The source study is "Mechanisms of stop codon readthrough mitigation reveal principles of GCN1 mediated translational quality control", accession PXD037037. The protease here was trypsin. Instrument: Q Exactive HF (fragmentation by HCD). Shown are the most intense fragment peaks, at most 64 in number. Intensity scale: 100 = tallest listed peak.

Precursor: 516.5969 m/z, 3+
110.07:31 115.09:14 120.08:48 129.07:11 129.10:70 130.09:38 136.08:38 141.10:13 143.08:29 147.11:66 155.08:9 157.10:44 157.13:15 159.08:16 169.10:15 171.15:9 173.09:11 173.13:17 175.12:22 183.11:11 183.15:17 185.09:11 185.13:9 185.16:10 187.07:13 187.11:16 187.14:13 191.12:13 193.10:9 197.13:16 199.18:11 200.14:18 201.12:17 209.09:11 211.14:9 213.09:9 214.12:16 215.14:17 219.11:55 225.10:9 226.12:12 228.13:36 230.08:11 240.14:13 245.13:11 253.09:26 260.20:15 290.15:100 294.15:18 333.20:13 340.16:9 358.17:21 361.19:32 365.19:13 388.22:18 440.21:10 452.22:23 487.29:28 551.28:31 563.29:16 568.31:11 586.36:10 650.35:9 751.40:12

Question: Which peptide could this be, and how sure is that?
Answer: NKDPLNDTVVSAM(ox)K
P(correct): 0.99

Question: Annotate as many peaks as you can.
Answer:
147.11: y(1)
294.15: y(2)
365.19: y(3)
452.22: y(4)
551.28: y(5)
650.35: y(6)
751.40: y(7)
358.17: b(3)
568.31: b(5)
129.10: y(1)-H2O
130.09: y(1)-NH3
388.22: y(4)-CH4SO
487.29: y(5)-CH4SO
586.36: y(6)-CH4SO
226.12: b(2)-NH3
340.16: b(3)-H2O
219.11: b(4)-H2O^2
440.21: int(DPLN)

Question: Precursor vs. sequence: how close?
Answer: Compared with the calculated m/z (516.5960), the error amounts to +1.8 ppm.